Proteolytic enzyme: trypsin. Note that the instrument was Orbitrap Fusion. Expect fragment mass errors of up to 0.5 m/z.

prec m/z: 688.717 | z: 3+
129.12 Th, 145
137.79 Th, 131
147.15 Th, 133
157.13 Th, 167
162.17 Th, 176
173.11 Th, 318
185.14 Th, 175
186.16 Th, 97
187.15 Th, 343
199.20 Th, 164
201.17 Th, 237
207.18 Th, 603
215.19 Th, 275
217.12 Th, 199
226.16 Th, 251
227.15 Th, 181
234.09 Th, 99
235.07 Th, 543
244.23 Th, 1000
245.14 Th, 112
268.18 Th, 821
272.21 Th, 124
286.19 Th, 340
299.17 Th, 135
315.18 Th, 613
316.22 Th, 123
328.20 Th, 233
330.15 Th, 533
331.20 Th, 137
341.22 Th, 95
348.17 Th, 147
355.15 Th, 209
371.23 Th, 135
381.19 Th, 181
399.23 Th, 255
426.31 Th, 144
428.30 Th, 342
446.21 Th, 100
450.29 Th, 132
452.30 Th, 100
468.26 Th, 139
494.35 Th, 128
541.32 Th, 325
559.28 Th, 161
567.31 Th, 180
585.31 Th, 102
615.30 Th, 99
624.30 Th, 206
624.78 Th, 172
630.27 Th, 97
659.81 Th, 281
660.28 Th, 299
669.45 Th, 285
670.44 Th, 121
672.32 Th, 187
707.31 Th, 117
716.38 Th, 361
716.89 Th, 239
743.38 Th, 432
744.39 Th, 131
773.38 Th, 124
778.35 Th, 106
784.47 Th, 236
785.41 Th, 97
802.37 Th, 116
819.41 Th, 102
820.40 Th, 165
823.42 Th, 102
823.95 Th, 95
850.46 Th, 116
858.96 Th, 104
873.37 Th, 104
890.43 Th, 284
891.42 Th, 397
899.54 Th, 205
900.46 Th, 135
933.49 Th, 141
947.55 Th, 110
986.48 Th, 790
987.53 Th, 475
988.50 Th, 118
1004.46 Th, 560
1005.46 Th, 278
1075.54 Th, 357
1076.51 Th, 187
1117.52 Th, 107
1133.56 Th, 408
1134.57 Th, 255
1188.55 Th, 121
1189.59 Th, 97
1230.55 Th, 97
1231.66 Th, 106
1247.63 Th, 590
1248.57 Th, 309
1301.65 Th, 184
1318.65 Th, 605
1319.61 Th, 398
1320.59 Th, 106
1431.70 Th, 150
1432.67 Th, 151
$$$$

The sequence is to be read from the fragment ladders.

The neutral mass is 2063.129 Da for the 3+ precursor at m/z 688.717.

y series read C-terminus first; origin at water plus a proton (19.018):
y1 147.15: +128.13 = K/Q
y2 244.23: +97.08 = P
y3 315.18: +70.95 = A
y4 428.30: +113.12 = L/I
y5 541.32: +113.02 = L/I
y6 669.45: +128.13 = K/Q
y7 784.47: +115.02 = D
y8 899.54: +115.07 = D
y9 986.48: +86.94 = S
y10 1133.56: +147.08 = F
y11 1247.63: +114.07 = N
y12 1318.65: +71.02 = A
y13 1431.70: +113.05 = L/I
From the last y ion to the intact peptide (MH+): 632.44 = an unresolved gap

b ladder, starting at 1.007 for a proton, read from the N-terminus:
b2 235.07: +234.06 = a gap that could be A + Y, or F + S, or H + P, or M(+15.99) + S
b3 348.17: +113.10 = L/I

Between the cleavages of b 348.17 and y 1431.70, by the precursor mass: 285.27 = a gap that could be E + R, or V + W

Partial sequence: <234.06>L<285.27>LANFSDD(K/Q)LLAP(K/Q). L is written for L/I.

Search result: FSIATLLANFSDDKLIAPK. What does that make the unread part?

FS accounts for the 234.06 gap (calc. 234.100).
ATL accounts for the 285.27 gap (calc. 285.169).
Its calculated mass is 2063.130 Da, and the precursor gives 2063.129.

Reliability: almost certain, 99%
Peak identities: y1 (147.15), a2 (207.18), y2-H2O (226.16), b2 (235.07), y2 (244.23), y3 (315.18), b3 (348.17), y4 (428.30), y8^2+ (450.29), y5 (541.32), y10^2+ (567.31), b6-H2O or y11-H2O^2+ (615.30), y11^2+ (624.30), y12^2+ (660.28), y6 (669.45), y6 13C (670.44), y13^2+ (716.38), y14^2+ (773.38), y7 (784.47), y7 13C (785.41), b15^2+ (819.41), y15^2+ (823.42), y16^2+ (858.96), y8 (899.54), y8 13C (900.46), y9 (986.48), y9 13C (987.53), y10 (1133.56), y10 13C (1134.57), y11 (1247.63), y11 13C (1248.57), y12-NH3 (1301.65), y12 (1318.65), y12 13C (1319.61), y13 (1431.70), y13 13C (1432.67)